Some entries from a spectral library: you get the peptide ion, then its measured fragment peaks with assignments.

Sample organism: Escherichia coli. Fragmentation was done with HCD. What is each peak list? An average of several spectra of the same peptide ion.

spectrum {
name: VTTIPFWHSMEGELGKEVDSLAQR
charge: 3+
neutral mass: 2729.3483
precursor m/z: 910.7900
> 1158.564: 1000 y20^2
> 284.161: 933 b3-H2O
> 574.333: 327 y5
> 266.151: 326
> 943.461: 276 y17^2
> 772.710: 270
> 917.472: 237 y8
> 1102.594: 193 y10
> 175.120: 183 y1
> 1036.502: 179 y18^2
> 230.114: 175
> 183.113: 166 b2-H2O
> 302.172: 159 b3
> 788.428: 158 y7
> 187.145: 156 internal TI-CO
> 129.103: 156
> 689.360: 134 y6
> 397.246: 128 b4-H2O
> 201.124: 127 b2
> 1401.739: 126 y13
> 874.930: 122 y16^2
> 1748.854: 122 y16
> 245.130: 121 internal PF
> 173.129: 120 a2
> 101.072: 120 Imm-Q
> 136.076: 101
> 1149.558: 100 y20-H2O^2
> 1101.444: 93
> 1215.661: 93
> 387.261: 87
> 169.134: 83
> 915.385: 83
> 110.072: 82 Imm-H
> 431.209: 82 internal PFW
> 217.135: 82 internal PF-CO
> 1110.034: 78 y19^2
> 568.270: 75 internal PFWH
> 159.092: 73 Imm-W
> 120.081: 70 Imm-F
> 186.124: 67 internal GK
> 1530.779: 66 y14
> 226.119: 65
> 1661.821: 63 y15
> 1133.585: 61
> 540.274: 61
> 369.251: 59
> 240.135: 57
> 1265.628: 57 y22^2
> 655.302: 56 internal PFWHS
> 374.216: 55 y3
> 227.103: 54
> 128.782: 52
> 115.087: 52
> 1045.565: 52 y9
> 197.129: 51 internal TI-H2O
> 351.240: 51
> 185.093: 51
> 298.177: 49
> 1743.793: 48
> 934.455: 47 y17-H2O^2
> 215.140: 47 internal TI
> 324.146: 46 internal WH
> 810.738: 45
> 211.145: 42 internal IP
}
Confidence: 99%

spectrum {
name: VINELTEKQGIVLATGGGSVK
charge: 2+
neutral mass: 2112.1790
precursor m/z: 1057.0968
> 129.102: 1000 y1-H2O
> 244.092: 995
> 110.071: 971
> 339.165: 742
> 226.081: 708
> 243.108: 638
> 185.164: 617 a2
> 137.116: 615
> 327.201: 593 b3
> 456.243: 586 b4
> 90.095: 582
> 605.324: 564 y7
> 504.277: 532 y6
> 292.185: 527
> 676.360: 522 y8
> 136.075: 510
> 311.170: 457
> 225.097: 455
> 789.445: 443 y9
> 356.191: 423
> 228.133: 382
> 888.513: 366 y10
> 147.112: 359 y1
> 198.087: 353 internal TGG-H2O
> 120.080: 352
> 101.071: 327 Imm-Q
> 274.175: 326
> 185.127: 317
> 216.097: 279 internal TGG
> 338.181: 278
> 181.060: 261
> 240.133: 259
> 410.201: 239
> 130.086: 236 y1-NH3
> 493.238: 231
> 159.091: 198
> 447.255: 193 y5
> 1059.624: 192
> 440.212: 189
> 1186.673: 185 y13
> 299.170: 184 internal QGI
> 156.076: 181
> 197.128: 180
> 749.366: 176
> 246.180: 175 y2
> 186.087: 173
> 173.092: 162
> 215.138: 161
> 390.234: 158 y4
> 268.165: 158
> 289.095: 156
> 428.249: 155 a4
> 294.143: 155
> 1169.652: 152 y13-NH3
> 270.181: 151 internal GIV
> 634.338: 146
> 1314.771: 141 y14
> 237.134: 134
> 864.390: 133
> 343.160: 132
> 409.219: 132
> 102.055: 130 Imm-E
> 511.250: 130
> 358.179: 129
}
Confidence: 99%

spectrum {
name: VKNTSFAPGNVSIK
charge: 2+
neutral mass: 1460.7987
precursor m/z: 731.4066
> 129.102: 1000 y1-H2O
> 714.414: 532 y7
> 1234.643: 242 y12
> 785.452: 189 y8
> 147.113: 177 y1
> 228.171: 172 b2
> 1019.551: 171 y10
> 932.519: 139 y9
> 1120.599: 129 y11
> 681.872: 119 y13^2
> 373.169: 110
> 204.135: 90
> 342.214: 89 b3
> 347.229: 85 y3
> 130.086: 85 y1-NH3
> 175.119: 84
> 110.072: 81
> 317.219: 74
> 368.193: 73 internal PGNV
> 372.186: 69
> 722.897: 68 precursor-NH3^2
> 216.098: 64 internal NT
> 185.128: 60
> 574.850: 59
> 120.081: 59 Imm-F
> 246.181: 58
> 500.273: 54
> 269.125: 54 internal PGN
> 260.197: 52 y2
> 748.401: 52 b7
> 271.140: 51 internal GNV
> 722.399: 49 precursor-H2O^2
> 258.109: 49
> 136.076: 45
> 201.123: 42 internal SI
> 455.224: 40 internal PGNVS
> 550.301: 40
> 375.226: 39
> 226.119: 36 internal APG
> 687.360: 36
> 340.198: 36
> 357.178: 35
> 215.140: 35
> 446.298: 35 y4
> 1217.621: 34 y12-NH3
> 183.149: 34
> 186.124: 32
> 157.134: 31
> 357.215: 30
> 617.363: 30 y6
> 285.120: 29
> 568.306: 28 internal PGNVSI
> 713.383: 28
> 443.256: 26
> 1062.491: 26
> 459.222: 25
> 677.360: 24 b6
> 355.162: 24
> 697.388: 24 y7-NH3
> 169.098: 24 internal AP
> 208.109: 24
> 530.294: 23 b5
> 129.066: 23
> 432.188: 22
}
Confidence: 99%